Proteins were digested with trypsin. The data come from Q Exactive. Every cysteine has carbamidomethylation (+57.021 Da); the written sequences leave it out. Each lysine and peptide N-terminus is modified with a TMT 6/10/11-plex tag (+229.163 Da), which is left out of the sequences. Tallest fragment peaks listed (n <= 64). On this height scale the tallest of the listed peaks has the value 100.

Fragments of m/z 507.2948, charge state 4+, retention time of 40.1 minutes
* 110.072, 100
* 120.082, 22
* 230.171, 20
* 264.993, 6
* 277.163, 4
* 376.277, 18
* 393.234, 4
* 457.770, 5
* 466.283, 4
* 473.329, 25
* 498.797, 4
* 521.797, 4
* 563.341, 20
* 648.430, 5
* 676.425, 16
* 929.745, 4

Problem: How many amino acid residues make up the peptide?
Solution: Its length is 13 residues.

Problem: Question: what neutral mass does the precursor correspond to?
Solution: Subtract 1.00728 from the m/z and multiply the result by 4: 2025.150 Da.

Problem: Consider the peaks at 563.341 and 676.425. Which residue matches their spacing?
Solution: Measured gap 113.084 versus residue mass 113.084: a match to leucine or isoleucine (L/I).

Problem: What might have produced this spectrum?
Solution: YLGLHTQLHFNPK
Conf.: very strong, 99%
Also possible: none found

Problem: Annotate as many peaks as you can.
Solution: 110.07 is imm H | 120.08 is imm F | 230.17 is tag ion | 376.28 is y_1 | 393.23 is b_1 | 457.77 is b_6 2+ | 473.33 is y_2 | 521.80 is b_7 2+ | 563.34 is b_3 | 648.43 is a_4 | 676.43 is b_4

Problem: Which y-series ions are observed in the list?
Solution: y1 and y2.